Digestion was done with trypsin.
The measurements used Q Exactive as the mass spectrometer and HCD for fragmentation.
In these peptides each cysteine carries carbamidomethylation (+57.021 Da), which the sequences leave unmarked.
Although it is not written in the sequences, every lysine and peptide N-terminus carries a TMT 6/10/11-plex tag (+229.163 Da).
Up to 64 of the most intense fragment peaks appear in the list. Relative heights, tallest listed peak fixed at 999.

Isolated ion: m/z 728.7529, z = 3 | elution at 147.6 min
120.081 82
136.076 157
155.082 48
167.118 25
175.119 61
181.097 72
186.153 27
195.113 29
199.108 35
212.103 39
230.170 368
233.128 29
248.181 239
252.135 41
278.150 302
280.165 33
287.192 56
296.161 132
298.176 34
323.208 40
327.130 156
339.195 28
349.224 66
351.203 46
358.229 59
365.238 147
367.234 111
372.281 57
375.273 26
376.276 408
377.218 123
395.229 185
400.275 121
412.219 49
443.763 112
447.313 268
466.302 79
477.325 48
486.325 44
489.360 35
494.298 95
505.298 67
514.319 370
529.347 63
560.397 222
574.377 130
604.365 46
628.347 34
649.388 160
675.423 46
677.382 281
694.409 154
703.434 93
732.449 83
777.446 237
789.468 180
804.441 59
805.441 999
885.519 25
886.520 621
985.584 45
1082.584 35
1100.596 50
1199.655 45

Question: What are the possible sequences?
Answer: GINYQPPTVVPGGDLAK - high, 99%

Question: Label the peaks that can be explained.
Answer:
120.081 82 unknown
136.076 157 imm. Y
155.082 48 int(PG)
167.118 25 int(PP-CO)
175.119 61 unknown
181.097 72 int(PT-H2O)
186.153 27 unknown
195.113 29 int(PP)
199.108 35 int(PT)
212.103 39 int(PGG)
230.170 368 tag ion
233.128 29 unknown
248.181 239 unknown
252.135 41 unknown
278.150 302 int(PPT-H2O)
280.165 33 int(PTV-H2O)
287.192 56 b1
296.161 132 int(PPT)
298.176 34 int(PTV)
323.208 40 unknown
327.130 156 int(PGGD)
339.195 28 unknown
349.224 66 unknown
351.203 46 unknown
358.229 59 unknown
365.238 147 unknown
367.234 111 unknown
372.281 57 a2
375.273 26 unknown
376.276 408 y1
377.218 123 unknown
395.229 185 int(PPTV)
400.275 121 b2
412.219 49 unknown
443.763 112 y7++
447.313 268 y2
466.302 79 unknown
477.325 48 unknown
486.325 44 a3
489.360 35 unknown
494.298 95 int(PPTVV)
505.298 67 unknown
514.319 370 b3
529.347 63 unknown
560.397 222 y3
574.377 130 unknown
604.365 46 unknown
628.347 34 unknown
649.388 160 a4
675.423 46 y4
677.382 281 b4
694.409 154 unknown
703.434 93 unknown
732.449 83 y5
777.446 237 a5
789.468 180 y6
804.441 59 unknown
805.441 999 b5
885.519 25 unknown
886.520 621 y7
985.584 45 y8
1082.584 35 b8-H2O
1100.596 50 b8
1199.655 45 b9

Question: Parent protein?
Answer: Tubulin alpha-1A chain (TUBA1A, Q71U36), residues 354 to 370 (other genes whose proteins hold it: 6).

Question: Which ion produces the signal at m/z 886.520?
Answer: The peak at m/z 886.520 is the ion y7, which here means the last 7 residues (PGGDLAK), charge 1+.

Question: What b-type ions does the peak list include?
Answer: b1, b2, b3, b4, b5, b8 and b9.

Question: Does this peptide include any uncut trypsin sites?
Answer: Count: 0.